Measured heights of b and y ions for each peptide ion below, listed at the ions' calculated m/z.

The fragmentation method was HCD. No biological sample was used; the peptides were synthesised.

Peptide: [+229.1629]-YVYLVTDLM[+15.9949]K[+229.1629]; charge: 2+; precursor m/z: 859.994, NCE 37
```text
x=393.234 y=10000 b_1
x=492.302 y=7900 b_2
x=655.365 y=7300 b_3
x=768.449 y=6001 b_4
x=376.276 y=3701 y_1
x=867.518 y=3000 b_5
x=1083.592 y=3000 b_7
x=852.470 y=1000 y_5
x=636.395 y=800 y_3
x=968.565 y=800 b_6
x=1196.676 y=700 b_8
x=523.311 y=400 y_2
x=951.538 y=400 y_6
x=751.422 y=300 y_4
x=1064.622 y=200 y_7
x=1227.686 y=200 y_8
x=1326.754 y=100 y_9
```

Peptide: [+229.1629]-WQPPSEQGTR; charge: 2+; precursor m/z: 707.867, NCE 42
```text
x=416.250 y=10000 b_1
x=544.308 y=8999 b_2
x=871.427 y=6099 y_8
x=175.119 y=4199 y_1
x=461.247 y=3999 y_4
x=774.374 y=1700 y_7
x=333.188 y=1200 y_3
x=999.485 y=1000 y_9
x=677.321 y=600 y_6
x=276.167 y=500 y_2
x=590.289 y=500 y_5
x=825.446 y=400 b_5
x=954.488 y=400 b_6
x=387.691 y=300 y_7^2+
x=641.361 y=300 b_3
x=436.217 y=200 y_8^2+
```

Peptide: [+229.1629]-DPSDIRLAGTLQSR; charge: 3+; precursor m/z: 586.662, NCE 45
```text
x=644.309 y=10000 b_4
x=345.197 y=9502 b_1
x=557.838 y=6699 y_10^2+
x=175.119 y=5498 y_1
x=845.484 y=4099 y_8
x=732.400 y=3899 y_7
x=661.363 y=2700 y_6
x=707.394 y=1600 y_13^2+
x=501.296 y=1100 y_9^2+
x=529.282 y=1100 b_3
x=262.151 y=700 y_2
x=390.210 y=700 y_3
x=503.294 y=700 y_4
x=442.250 y=600 b_2
x=628.346 y=600 b_10^2+
x=577.822 y=500 b_9^2+
x=604.341 y=500 y_5
x=757.393 y=500 b_5
x=457.251 y=400 b_6^2+
x=615.352 y=200 y_11^2+
x=513.793 y=100 b_7^2+
x=684.888 y=100 b_11^2+
```

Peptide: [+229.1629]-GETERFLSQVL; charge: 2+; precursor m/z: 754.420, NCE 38
```text
x=639.338 y=10000 b_9^2+
x=688.872 y=3899 b_10^2+
x=401.716 y=2600 b_5^2+
x=416.234 y=1801 b_2
x=646.325 y=1801 b_4
x=575.309 y=1700 b_8^2+
x=231.170 y=1300 y_2
x=862.515 y=1100 y_7
x=517.282 y=900 b_3
x=531.793 y=900 b_7^2+
x=132.102 y=800 y_1
x=287.192 y=800 b_1
x=1092.605 y=800 y_9
x=475.251 y=700 b_6^2+
x=1149.610 y=400 b_8
x=1277.669 y=400 b_9
x=802.426 y=300 b_5
x=991.557 y=300 y_8
x=1062.578 y=300 b_7
x=1221.647 y=300 y_10
x=359.229 y=200 y_3
```

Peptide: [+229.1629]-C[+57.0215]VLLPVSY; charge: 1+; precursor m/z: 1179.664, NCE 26
```text
x=715.437 y=10000 b_4
x=602.353 y=3301 b_3
x=911.559 y=1500 b_6
x=998.591 y=1100 b_7
x=489.269 y=800 b_2
x=390.201 y=300 b_1
x=465.234 y=300 y_4
x=812.490 y=200 b_5
```

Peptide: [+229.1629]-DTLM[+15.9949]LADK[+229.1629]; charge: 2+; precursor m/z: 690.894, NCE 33
```text
x=376.276 y=10000 y_1
x=345.197 y=4299 b_1
x=559.329 y=2600 b_3
x=446.245 y=2400 b_2
x=562.340 y=2300 y_3
x=675.424 y=2000 y_4
x=491.303 y=1801 y_2
x=1005.512 y=1100 b_7
x=706.364 y=1000 b_4
x=819.448 y=600 b_5
x=822.459 y=500 y_5
x=1036.591 y=500 y_7
x=890.485 y=300 b_6
x=935.543 y=200 y_6
```

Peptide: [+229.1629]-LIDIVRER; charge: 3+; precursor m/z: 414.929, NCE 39
```text
x=336.711 y=10000 y_5^2+
x=571.365 y=7100 b_3
x=343.254 y=3501 b_1
x=175.119 y=2800 y_1
x=456.338 y=1600 b_2
x=304.162 y=1000 y_2
x=450.767 y=1000 y_7^2+
x=684.449 y=600 b_4
x=280.169 y=500 y_4^2+
x=470.313 y=500 b_6^2+
x=394.225 y=400 y_6^2+
x=559.331 y=300 y_4
x=230.635 y=200 y_3^2+
x=460.263 y=200 y_3
x=672.415 y=200 y_5
x=787.442 y=200 y_6
x=783.518 y=100 b_5
x=900.526 y=100 y_7
```

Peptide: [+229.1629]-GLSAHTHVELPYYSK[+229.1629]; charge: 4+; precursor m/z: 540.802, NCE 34
```text
x=581.314 y=10000 b_9^2+
x=463.308 y=9102 y_2
x=637.856 y=8799 b_10^2+
x=626.371 y=4600 y_3
x=376.276 y=4199 y_1
x=516.793 y=3000 b_8^2+
x=467.259 y=2600 b_7^2+
x=686.383 y=1200 b_11^2+
x=425.573 y=1100 b_10^3+
x=387.879 y=900 b_9^3+
x=767.914 y=900 b_12^2+
x=789.434 y=700 y_4
x=695.404 y=500 b_5
x=457.924 y=400 b_11^3+
x=487.308 y=400 b_3
x=614.345 y=400 y_8^2+
x=232.158 y=300 y_2^2+
x=313.689 y=300 y_3^2+
x=443.747 y=300 y_5^2+
x=489.268 y=300 y_10^3+
x=558.345 y=300 b_4
x=625.339 y=300 y_14^3+
x=796.451 y=300 b_6
x=398.729 y=200 b_6^2+
x=534.954 y=200 y_11^3+
x=886.487 y=200 y_5
x=348.206 y=100 b_5^2+
```

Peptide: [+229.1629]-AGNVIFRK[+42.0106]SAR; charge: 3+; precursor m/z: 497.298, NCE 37
```text
x=472.272 y=10000 b_3
x=571.340 y=9399 b_4
x=175.119 y=4299 y_1
x=503.294 y=2900 y_4
x=658.388 y=2700 b_10^2+
x=622.869 y=2300 b_9^2+
x=684.424 y=1899 b_5
x=595.344 y=1600 y_10^2+
x=494.301 y=1500 b_7^2+
x=333.188 y=1300 y_3
x=120.081 y=1200 immonium F
x=358.229 y=800 b_2
x=246.156 y=600 y_2
x=579.353 y=500 b_8^2+
x=301.207 y=400 b_1
x=403.735 y=400 y_6^2+
x=460.277 y=400 y_7^2+
x=509.811 y=400 y_8^2+
x=566.833 y=300 y_9^2+
x=987.594 y=300 b_7
x=330.201 y=200 y_5^2+
x=806.463 y=200 y_6
x=831.493 y=200 b_6
x=1132.659 y=100 y_9
```